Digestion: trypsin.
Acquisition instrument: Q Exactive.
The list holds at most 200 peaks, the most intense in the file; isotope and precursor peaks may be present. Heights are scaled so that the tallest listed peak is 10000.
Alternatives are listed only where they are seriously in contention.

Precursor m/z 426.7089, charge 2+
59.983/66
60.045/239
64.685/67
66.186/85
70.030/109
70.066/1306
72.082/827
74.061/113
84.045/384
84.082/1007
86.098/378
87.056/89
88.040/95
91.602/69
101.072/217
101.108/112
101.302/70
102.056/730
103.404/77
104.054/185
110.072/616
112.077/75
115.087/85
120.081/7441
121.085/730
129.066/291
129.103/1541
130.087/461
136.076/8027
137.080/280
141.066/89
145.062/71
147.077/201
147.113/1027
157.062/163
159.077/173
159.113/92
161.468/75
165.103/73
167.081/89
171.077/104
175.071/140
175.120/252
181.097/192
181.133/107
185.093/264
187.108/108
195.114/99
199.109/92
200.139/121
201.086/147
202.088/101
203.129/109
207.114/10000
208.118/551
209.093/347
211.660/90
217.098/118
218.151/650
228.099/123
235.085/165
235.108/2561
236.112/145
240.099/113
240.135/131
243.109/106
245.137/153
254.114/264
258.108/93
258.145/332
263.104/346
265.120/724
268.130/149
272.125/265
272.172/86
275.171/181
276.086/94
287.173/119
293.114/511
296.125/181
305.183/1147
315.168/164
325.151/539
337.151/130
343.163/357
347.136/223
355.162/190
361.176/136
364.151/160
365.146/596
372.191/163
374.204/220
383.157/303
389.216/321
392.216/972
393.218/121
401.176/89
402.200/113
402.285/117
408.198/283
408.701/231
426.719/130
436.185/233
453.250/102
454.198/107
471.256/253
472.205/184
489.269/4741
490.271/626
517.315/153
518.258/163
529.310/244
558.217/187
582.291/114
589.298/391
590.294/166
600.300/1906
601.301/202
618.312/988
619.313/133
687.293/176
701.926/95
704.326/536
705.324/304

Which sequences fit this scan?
{"AYEPSSAK": "firm, 99%"}

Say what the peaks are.
- y1, 147.11
- y2, 218.15
- y3, 305.18
- y4, 392.22
- y5, 489.27
- y5(2+), 245.14
- y6, 618.31
- b2, 235.11
- b3, 364.15
- y1-H2O, 129.10
- y1-NH3, 130.09
- y2-H2O, 200.14
- y3-H2O, 287.17
- y4-H2O, 374.20
- y5-H2O, 471.26
- y6-H2O, 600.30
- b2-H2O, 217.10
- a2, 207.11
- internal SA-H2O, 141.07
- internal SS-CO, 147.08
- internal SS-H2O, 157.06
- internal SA, 159.08
- internal PS-H2O, 167.08
- internal SS, 175.07
- internal PS, 185.09
- internal PSS-H2O, 254.11
- internal YE-CO, 265.12
- internal PSS, 272.13
- internal YE, 293.11
- internal PSSA, 343.16
- imm(S), 60.05
- imm(P), 70.07
- imm(E-H2O), 84.05
- imm(K-NH3), 84.08
- imm(K), 101.11
- imm(E), 102.06
- imm(Y), 136.08
- imm(Y) 13C, 137.08
- a2 13C, 208.12
- b2 13C, 236.11
- y4 13C, 393.22
- y5 13C, 490.27
- y6-H2O 13C, 601.30
- y6 13C, 619.31

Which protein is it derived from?
RRM domain-containing protein (FUG_LOCUS187932, A0A4U9F0N5, Gibberella zeae), residues 270 to 277.

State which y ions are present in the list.
y1, y2, y3, y4, y5 and y6.

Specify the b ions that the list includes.
b2 and b3.